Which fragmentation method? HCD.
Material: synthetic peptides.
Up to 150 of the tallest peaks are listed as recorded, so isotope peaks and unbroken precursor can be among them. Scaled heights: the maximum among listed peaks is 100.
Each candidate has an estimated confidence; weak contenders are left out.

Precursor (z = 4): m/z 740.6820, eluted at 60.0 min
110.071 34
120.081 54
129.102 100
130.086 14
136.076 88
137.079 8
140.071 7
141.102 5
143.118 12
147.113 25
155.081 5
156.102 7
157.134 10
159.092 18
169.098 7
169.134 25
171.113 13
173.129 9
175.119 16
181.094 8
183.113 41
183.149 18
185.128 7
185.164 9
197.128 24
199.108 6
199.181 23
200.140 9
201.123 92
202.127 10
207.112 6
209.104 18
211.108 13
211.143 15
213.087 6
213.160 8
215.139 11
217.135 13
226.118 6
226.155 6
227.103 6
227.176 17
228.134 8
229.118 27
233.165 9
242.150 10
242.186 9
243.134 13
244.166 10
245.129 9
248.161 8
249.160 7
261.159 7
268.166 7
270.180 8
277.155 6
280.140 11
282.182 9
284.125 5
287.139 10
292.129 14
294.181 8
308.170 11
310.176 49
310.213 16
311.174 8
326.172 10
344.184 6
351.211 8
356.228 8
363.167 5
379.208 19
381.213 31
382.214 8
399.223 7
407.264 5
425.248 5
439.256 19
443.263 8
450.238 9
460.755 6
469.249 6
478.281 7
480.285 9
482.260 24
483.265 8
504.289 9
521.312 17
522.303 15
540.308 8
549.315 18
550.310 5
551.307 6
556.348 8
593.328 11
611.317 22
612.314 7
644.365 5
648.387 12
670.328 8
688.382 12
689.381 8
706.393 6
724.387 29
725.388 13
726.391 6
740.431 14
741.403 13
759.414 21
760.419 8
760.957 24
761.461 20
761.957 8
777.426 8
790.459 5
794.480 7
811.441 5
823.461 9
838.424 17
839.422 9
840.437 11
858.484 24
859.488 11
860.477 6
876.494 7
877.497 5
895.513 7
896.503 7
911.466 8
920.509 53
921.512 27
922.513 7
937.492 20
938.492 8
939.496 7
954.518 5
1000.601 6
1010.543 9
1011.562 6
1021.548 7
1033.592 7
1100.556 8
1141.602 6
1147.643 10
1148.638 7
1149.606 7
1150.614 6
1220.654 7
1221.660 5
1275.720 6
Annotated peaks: 147.113 is y1 +K, 248.161 is y2 +T, 790.459 is y7, 1000.601 is y9 +PI, 760.957 is y14²⁺, 522.303 is b5, 724.387 is b7 +MA, 838.424 is b8 +N, 937.492 is b9 +V, 469.249 is b9²⁺, 1100.556 is b10 +Y, 129.102 is y1-H2O, 130.086 is y1-NH3, 549.315 is y10-NH3²⁺, 504.289 is b5-H2O, 858.484 is b16-NH3²⁺, 294.181 is int. PPV, 310.213 is int. PVL, 407.264 is int. LPPV, 439.256 is int. PIID, 521.312 is int. PPVLN, 110.071 is immonium H, 136.076 is immonium Y, 137.079 is immonium Y M+1, 725.388 is b7 M+1, 726.391 is b7 M+2, 761.461 is y14²⁺ M+1, 761.957 is y14²⁺ M+2, 839.422 is b8 M+1, 938.492 is b9 M+1, 939.496 is b9 M+2
Matches:
  VVHSVMANVYLLLPPVLNPIIDSVKTK (prob. 90%)
Elemental formula: C138H231N33O36S
Calculated mass: 2958.6980 Da
Observed mass: 2958.699 Da